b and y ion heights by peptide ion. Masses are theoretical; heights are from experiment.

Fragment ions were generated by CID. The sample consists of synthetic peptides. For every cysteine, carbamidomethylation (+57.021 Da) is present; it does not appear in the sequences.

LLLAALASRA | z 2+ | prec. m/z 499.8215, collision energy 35
-----
455.298 | 100.0 b9^2
482.334 | 42.1 b5
404.225 | 9.2 y4
411.297 | 9.2 b4
443.279 | 9.2 y9^2
666.455 | 7.9 b7
595.418 | 6.6 b6
753.487 | 6.6 b8
246.156 | 5.3 y2
333.188 | 5.3 y3
517.309 | 5.3 y5
588.346 | 3.9 y6
386.737 | 2.6 y8^2
909.588 | 2.6 b9
-----

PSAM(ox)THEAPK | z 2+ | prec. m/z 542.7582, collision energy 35
-----
841.351 | 100.0 b8
494.232 | 82.6 y9^2
450.716 | 47.8 y8^2
244.166 | 43.5 y2
770.314 | 43.5 b7
315.203 | 34.8 y3
900.424 | 34.8 y8
682.352 | 30.4 y6
469.705 | 26.1 b9^2
641.271 | 26.1 b6
829.387 | 26.1 y7
444.245 | 21.7 y4
504.212 | 21.7 b5
987.456 | 21.7 y9
421.179 | 13.0 b8^2
581.304 | 13.0 y5
938.404 | 13.0 b9
185.092 | 8.7 b2
403.165 | 8.7 b4
256.129 | 4.3 b3
385.661 | 4.3 b7^2
-----

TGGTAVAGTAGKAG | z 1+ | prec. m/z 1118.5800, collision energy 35
-----
1043.548 | 100.0 b13
972.511 | 26.0 b12
632.336 | 22.0 y8
561.299 | 17.0 y7
787.394 | 8.0 b10
960.511 | 8.0 y12
731.405 | 7.0 y9
802.442 | 6.0 y10
844.416 | 5.0 b11
504.278 | 4.0 y6
558.288 | 4.0 b7
716.357 | 3.0 b9
903.489 | 3.0 y11
487.251 | 2.0 b6
615.310 | 2.0 b8
1017.532 | 1.0 y13
-----

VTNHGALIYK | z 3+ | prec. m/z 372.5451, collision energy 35
-----
509.247 | 100.0 b5
458.256 | 42.0 y8^2
201.123 | 5.0 b2
423.260 | 4.0 y3
401.235 | 3.0 y7^2
485.261 | 3.0 b9^2
536.344 | 3.0 y4
147.113 | 2.0 y1
226.616 | 2.0 b4^2
268.676 | 2.0 y4^2
310.176 | 2.0 y2
347.188 | 2.0 b7^2
452.225 | 2.0 b4
664.403 | 2.0 y6
212.134 | 1.0 y3^2
290.646 | 1.0 b6^2
580.284 | 1.0 b6
-----

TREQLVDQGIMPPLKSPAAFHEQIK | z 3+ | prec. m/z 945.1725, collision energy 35
-----
1271.641 | 100.0 b11
781.938 | 91.0 y14^2
842.437 | 56.0 b7
1127.584 | 42.0 y10
1040.552 | 35.0 y9
1140.601 | 27.0 b10
996.540 | 25.0 y18^2
872.462 | 19.0 y7
897.483 | 19.0 b16^2
1562.869 | 17.0 y14
847.458 | 15.0 y15^2
1027.517 | 14.0 b9
1465.747 | 13.0 b13
436.735 | 12.0 y7^2
1255.679 | 11.0 y11
727.410 | 10.0 b6
970.495 | 10.0 b8
1223.631 | 10.0 b22^2
654.357 | 9.0 y5
801.425 | 9.0 y6
628.341 | 8.0 b5
904.000 | 8.0 y16^2
515.257 | 7.0 b4
1159.110 | 7.0 b21^2
1160.130 | 7.0 y21^2
514.262 | 6.0 b9^2
733.377 | 6.0 b13^2
789.919 | 6.0 b14^2
570.804 | 5.0 b10^2
1090.580 | 5.0 b20^2
1287.660 | 5.0 b23^2
1368.763 | 5.0 y12
517.298 | 4.0 y4
853.967 | 4.0 b15^2
1344.202 | 4.0 b24^2
1578.831 | 4.0 b14
684.851 | 3.0 b12^2
1103.588 | 3.0 y20^2
1288.681 | 3.0 y23^2
485.751 | 2.0 b8^2
636.324 | 2.0 b11^2
981.527 | 2.0 b18^2
1017.046 | 2.0 b19^2
1693.909 | 2.0 y15
1706.926 | 2.0 b15
387.199 | 1.0 b3
388.255 | 1.0 y3
472.253 | 1.0 y8^2
564.296 | 1.0 y10^2
-----

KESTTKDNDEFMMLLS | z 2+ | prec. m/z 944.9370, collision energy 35
-----
892.416 | 100.0 b15^2
835.874 | 39.0 b14^2
779.332 | 13.0 b13^2
1019.464 | 5.0 b9
1148.507 | 5.0 b10
713.811 | 4.0 b12^2
1295.575 | 4.0 b11
1426.615 | 4.0 b12
675.367 | 3.0 b6
741.367 | 3.0 y6
790.394 | 3.0 b7
870.410 | 3.0 y7
904.437 | 3.0 b8
547.272 | 2.0 b5
772.852 | 2.0 y13^2
880.890 | 2.0 y15^2
1557.656 | 2.0 b13
-----

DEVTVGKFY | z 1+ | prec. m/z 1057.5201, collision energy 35
-----
876.446 | 100.0 b8
514.266 | 24.0 y4
714.382 | 15.0 y6
942.493 | 14.0 y8
813.451 | 13.0 y7
613.334 | 9.0 y5
457.245 | 7.0 y3
544.261 | 7.0 b5
729.378 | 7.0 b7
445.193 | 6.0 b4
601.283 | 6.0 b6
344.145 | 4.0 b3
329.150 | 3.0 y2
-----

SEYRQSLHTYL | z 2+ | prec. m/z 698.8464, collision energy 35
-----
551.767 | 100.0 b9^2
633.299 | 80.2 b10^2
864.421 | 45.8 b7
501.244 | 38.5 b8^2
1001.480 | 33.3 b8
590.809 | 31.2 y9^2
533.272 | 20.8 y4
751.337 | 6.2 b6
1102.528 | 6.2 b9
396.213 | 5.2 y3
536.246 | 5.2 b4
664.305 | 5.2 b5
295.165 | 4.2 y2
646.356 | 4.2 y5
733.388 | 2.1 y6
655.330 | 1.0 y10^2
1180.611 | 1.0 y9
-----

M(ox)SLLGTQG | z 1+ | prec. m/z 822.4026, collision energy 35
-----
747.371 | 100.0 b7
461.243 | 48.8 b4
475.251 | 48.8 y5
348.159 | 38.7 b3
619.312 | 33.7 b6
588.335 | 23.8 y6
518.264 | 15.0 b5
362.167 | 8.8 y4
235.075 | 3.8 b2
305.146 | 3.8 y3
-----

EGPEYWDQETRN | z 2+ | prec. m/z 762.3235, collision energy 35
-----
696.297 | 100.0 b11^2
948.417 | 89.7 y7
647.311 | 66.2 y5
669.291 | 58.8 y10^2
390.210 | 35.3 y3
697.802 | 32.3 y11^2
1111.480 | 30.9 y8
519.252 | 20.6 y4
576.230 | 11.8 b5
877.336 | 11.8 b7
413.167 | 8.8 b4
289.162 | 7.4 y2
1134.438 | 7.4 b9
556.244 | 5.9 y8^2
1005.395 | 5.9 b8
284.124 | 4.4 b3
1235.485 | 2.9 b10
1240.523 | 2.9 y9
-----

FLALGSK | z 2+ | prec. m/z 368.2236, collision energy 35
-----
475.287 | 100.0 y5
261.160 | 37.0 b2
404.250 | 7.0 y4
588.372 | 6.0 y6
234.145 | 5.0 y2
291.166 | 5.0 y3
332.197 | 5.0 b3
589.334 | 2.0 b6
445.281 | 1.0 b4
-----

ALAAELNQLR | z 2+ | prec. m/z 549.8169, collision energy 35
-----
530.305 | 100.0 y4
643.389 | 79.0 y5
772.431 | 67.0 y6
457.756 | 66.0 y8^2
914.505 | 58.0 y8
843.468 | 52.0 y7
569.329 | 47.0 b6
456.245 | 40.0 b5
924.515 | 36.0 b9
256.166 | 27.0 b3
288.203 | 27.0 y2
185.128 | 21.0 b2
811.431 | 20.0 b8
327.203 | 19.0 b4
416.262 | 18.0 y3
175.119 | 17.0 y1
514.298 | 8.0 y9^2
683.372 | 8.0 b7
386.719 | 5.0 y6^2
422.238 | 4.0 y7^2
322.198 | 1.0 y5^2
-----

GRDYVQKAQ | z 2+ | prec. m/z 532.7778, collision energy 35
-----
459.743 | 100.0 b8^2
719.347 | 59.0 b6
847.442 | 59.0 b7
591.289 | 31.0 b5
918.479 | 21.0 b8
736.399 | 19.0 y6
346.208 | 17.0 y3
474.267 | 14.0 y4
218.114 | 12.0 y2
329.157 | 10.0 b3
424.225 | 9.0 b7^2
492.220 | 6.0 b4
504.267 | 4.0 y8^2
573.336 | 4.0 y5
851.426 | 4.0 y7
214.130 | 2.0 b2
360.177 | 2.0 b6^2
368.703 | 2.0 y6^2
-----